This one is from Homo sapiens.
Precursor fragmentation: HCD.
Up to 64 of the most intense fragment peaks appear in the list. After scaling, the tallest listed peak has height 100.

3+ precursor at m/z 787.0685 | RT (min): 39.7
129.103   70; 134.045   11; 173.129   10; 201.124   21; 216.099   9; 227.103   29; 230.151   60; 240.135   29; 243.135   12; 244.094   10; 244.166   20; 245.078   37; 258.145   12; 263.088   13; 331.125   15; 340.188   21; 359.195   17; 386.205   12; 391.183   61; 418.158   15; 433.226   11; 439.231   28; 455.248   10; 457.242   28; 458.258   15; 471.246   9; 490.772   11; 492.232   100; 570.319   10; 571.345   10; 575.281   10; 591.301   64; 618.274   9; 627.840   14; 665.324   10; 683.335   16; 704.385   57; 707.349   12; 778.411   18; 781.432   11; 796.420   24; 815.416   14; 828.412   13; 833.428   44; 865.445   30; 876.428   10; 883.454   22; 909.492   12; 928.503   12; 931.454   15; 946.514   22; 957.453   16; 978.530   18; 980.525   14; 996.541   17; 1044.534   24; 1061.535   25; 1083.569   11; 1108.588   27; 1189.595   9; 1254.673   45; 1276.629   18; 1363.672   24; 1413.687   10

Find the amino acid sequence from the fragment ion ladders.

Neutral mass 2358.184 Da (precursor m/z 787.0685, 3+).

The y ions, taken from the C-terminus, build up from water plus a proton (19.018):
y1 134.045: +115.027 = D
y2 263.088: +129.043 = E
y3 391.183: +128.095 = K
y4 492.232: +101.049 = T
y5 591.301: +99.069 = V
y6 704.385: +113.084 = L/I
y7 833.428: +129.043 = E
y8 946.514: +113.086 = L/I
y9 1061.535: +115.021 = D
y10 1189.595: +128.060 = Q
y11 1276.629: +87.034 = S
y12 1363.672: +87.043 = S
From the last y ion up to MH+: 995.52 = residues not identified by this step

b ions in order from the N-terminus, measured from a proton (1.007):
b2 258.145: +257.138 = a gap, perhaps E + K, or R + T
b3 386.205: +128.060 = Q
b4 457.242: +71.037 = A
b6 683.335: +226.093 = a gap, perhaps E + P
b7 796.420: +113.085 = L/I
b8 883.454: +87.034 = S
b9 996.541: +113.087 = L/I
b10 1083.569: +87.028 = S
b? 1413.687: +330.118 = residues not identified by this step

The steps fix <gap 257.138>QA<gap 226.093>LSLSSQDLELVTKED, where a mass stands for residues that they leave open. I and L are not distinguished.

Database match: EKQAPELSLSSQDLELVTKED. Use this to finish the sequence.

The gap of 257.138 is EK, calculated 257.138.
The gap of 226.093 is PE, calculated 226.095.
The whole peptide comes to 2358.180 Da, against 2358.184 measured.

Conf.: 0.99
Assigned peaks: 134.045: y1, 173.129: internal LS-CO, 201.124: internal LS, 216.099: internal SQ, 227.103: internal PE, 230.151: a2, 240.135: b2-H2O, 243.135: internal EL, 244.094: internal QD, 245.078: y2-H2O, 258.145: b2, 263.088: y2, 331.125: internal SQD, 340.188: internal PEL, 359.195: internal TKE, 386.205: b3, 391.183: y3, 418.158: internal SSQD, 433.226: b8-H2O^2, 439.231: b4-H2O, 457.242: b4, 471.246: internal DLEL, 492.232: y4, 591.301: y5, 665.324: b6-H2O, 683.335: b6, 704.385: y6, 707.349: b13^2, 778.411: b7-H2O, 796.420: b7, 815.416: y7-H2O, 828.412: b15^2, 833.428: y7, 865.445: b8-H2O, 883.454: b8, 928.503: y8-H2O, 946.514: y8, 978.530: b9-H2O, 996.541: b9, 1061.535: y9, 1083.569: b10, 1189.595: y10, 1276.629: y11, 1363.672: y12, 1413.687: b13